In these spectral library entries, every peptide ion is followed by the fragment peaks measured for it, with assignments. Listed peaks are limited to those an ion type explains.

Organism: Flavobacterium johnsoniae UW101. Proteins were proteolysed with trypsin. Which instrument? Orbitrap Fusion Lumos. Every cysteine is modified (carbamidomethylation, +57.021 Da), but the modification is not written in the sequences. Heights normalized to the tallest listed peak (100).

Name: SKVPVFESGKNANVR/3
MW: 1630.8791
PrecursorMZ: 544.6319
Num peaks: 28
169.1326 22 int VP-CO
175.1183 7 y1
197.1275 23 int VP
198.1228 5 b2-H2O
216.1332 43 b2
249.1231 4 int FE-CO
256.1642 17 b5++
277.1170 4 int FE
287.2065 3 a3
297.1912 17 b3-H2O
315.2013 35 b3
344.1947 6 int PVF
439.9013 4 y12+++
459.2699 3 y4
473.2386 5 int PVFE
561.2866 39 y10++
573.3079 12 y5
610.8193 9 y11++
650.3405 5 y12-H2O++
650.8362 6 y12-NH3++
659.3465 100 y12++
708.8803 19 y13++
709.3821 22 y13++ M+1
758.4249 14 y7
845.4551 30 y8
974.4951 22 y9
1121.5635 33 y10
1220.6329 8 y11
How sure: near certain

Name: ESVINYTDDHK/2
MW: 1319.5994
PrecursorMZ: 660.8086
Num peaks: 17
129.1020 43 y1-H2O
147.1126 9 y1
189.0874 13 a2
199.0715 37 b2-H2O
217.0822 29 b2
228.1333 12 int IN
266.1611 26 y2-H2O
284.1717 46 y2
298.1399 62 b3-H2O
316.1497 26 b3
399.1985 14 y3
615.2739 24 y5
651.8074 30 p-H2O++
778.3373 40 y6
875.3566 18 y7-NH3
892.3810 100 y7
1005.4647 60 y8
How sure: near certain

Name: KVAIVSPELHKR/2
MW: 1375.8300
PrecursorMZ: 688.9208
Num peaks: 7
175.1180 48 y1
299.2055 22 b3
779.4500 71 y6
866.4841 82 y7
965.5479 100 y8
1078.6278 47 y9
1149.6704 93 y10
How sure: near certain

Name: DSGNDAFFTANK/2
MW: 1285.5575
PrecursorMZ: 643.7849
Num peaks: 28
120.0802 43 imm. F
129.1016 68 y1-H2O
130.0857 17 y1-NH3
145.0601 8 int SG
147.1122 31 y1
172.0714 12 int GN
175.0708 78 a2
185.0550 47 b2-H2O
203.0657 48 b2
221.1283 10 int FT-CO
242.0766 38 b3-H2O
244.1289 21 y2-NH3
249.1231 9 int FT
261.1552 62 y2
287.0982 21 int GND
315.1667 15 y3-NH3
332.1924 53 y3
334.1407 8 int DAF
433.2402 78 y4
471.1443 16 b5-H2O
472.1297 20 b5-NH3
489.1560 12 b5
543.1678 12 b6-NH3
580.3078 100 y5
727.3759 72 y6
798.4125 49 y7
913.4404 64 y8
1084.5012 20 y10
How sure: near certain

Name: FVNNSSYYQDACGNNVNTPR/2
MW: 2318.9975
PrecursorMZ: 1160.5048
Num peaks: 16
219.1491 36 a2
272.1717 54 y2
373.2205 16 y3
487.2633 51 y4
586.3350 26 y5
700.3746 16 y6
871.4389 62 y8
1031.4690 69 y9
1102.5045 73 y10
1217.5336 97 y11
1328.5653 20 y12-NH3
1345.5903 96 y12
1508.6555 100 y13
1671.7152 37 y14
1758.7559 28 y15
1845.7924 21 y16
How sure: near certain